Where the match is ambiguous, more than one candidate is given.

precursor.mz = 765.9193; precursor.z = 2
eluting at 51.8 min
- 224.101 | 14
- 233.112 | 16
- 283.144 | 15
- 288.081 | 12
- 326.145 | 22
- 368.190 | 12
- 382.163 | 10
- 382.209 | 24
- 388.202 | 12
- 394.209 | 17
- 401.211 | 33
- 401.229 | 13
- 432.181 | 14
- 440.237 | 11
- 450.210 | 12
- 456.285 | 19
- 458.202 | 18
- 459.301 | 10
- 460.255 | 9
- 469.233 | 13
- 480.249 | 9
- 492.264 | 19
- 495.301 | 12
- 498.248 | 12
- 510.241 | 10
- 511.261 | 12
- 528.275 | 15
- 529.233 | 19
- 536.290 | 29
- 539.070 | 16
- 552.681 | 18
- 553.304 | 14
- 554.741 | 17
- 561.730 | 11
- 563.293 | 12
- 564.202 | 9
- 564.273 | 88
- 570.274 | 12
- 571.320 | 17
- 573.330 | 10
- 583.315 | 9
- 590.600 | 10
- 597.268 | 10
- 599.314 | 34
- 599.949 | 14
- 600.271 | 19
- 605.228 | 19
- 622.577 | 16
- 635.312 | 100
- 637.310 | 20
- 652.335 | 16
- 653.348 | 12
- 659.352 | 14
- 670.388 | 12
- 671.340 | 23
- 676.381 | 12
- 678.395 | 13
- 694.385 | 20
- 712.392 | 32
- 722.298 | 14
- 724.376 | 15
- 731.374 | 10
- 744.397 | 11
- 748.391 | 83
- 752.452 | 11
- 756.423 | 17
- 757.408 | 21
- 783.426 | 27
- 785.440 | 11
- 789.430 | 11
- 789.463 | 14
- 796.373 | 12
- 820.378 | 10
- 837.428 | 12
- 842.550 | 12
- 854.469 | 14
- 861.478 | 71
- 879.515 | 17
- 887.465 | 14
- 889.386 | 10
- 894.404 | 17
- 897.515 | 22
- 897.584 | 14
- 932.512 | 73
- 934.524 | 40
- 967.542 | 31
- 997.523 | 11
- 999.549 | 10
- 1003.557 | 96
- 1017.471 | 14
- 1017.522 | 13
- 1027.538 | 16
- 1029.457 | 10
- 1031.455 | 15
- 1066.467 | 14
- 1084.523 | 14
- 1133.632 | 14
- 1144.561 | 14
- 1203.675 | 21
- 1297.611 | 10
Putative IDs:
  GAGAASLAALLAYPER (0.99)
PTMs: none
Mass error: +2.5 ppm
Explained intensity: 38%
Measured neutral mass: 1529.824 Da
Specificity: one end was not made by the enzyme
Order taken from the database: G1-A5, S6-L7, P14-R16
Annotation:
* 401.21 = y3 +PER
* 564.27 = y4 +Y
* 635.31 = y5 +A
* 748.39 = y6 +L
* 861.48 = y7 +L
* 932.51 = y8 +A
* 1003.56 = y9 +A
* 1203.68 = y11 +SL
* 528.28 = b7
* 599.31 = b8 +A
* 783.43 = b10 +AL
* 967.54 = b12 +LA
* 731.37 = y6-NH3
* 652.34 = b9-H2O
* 571.32 = a8
* 757.41 = precursor-NH3^2

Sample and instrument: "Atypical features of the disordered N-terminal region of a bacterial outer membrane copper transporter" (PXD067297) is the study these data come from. The biological source of the sample is Caulobacter vibrioides NA1000. Experimental condition: strain: NA1000; medium: PYE. The sample was digested using trypsin. Tandem mass spectra were obtained on timsTOF Pro.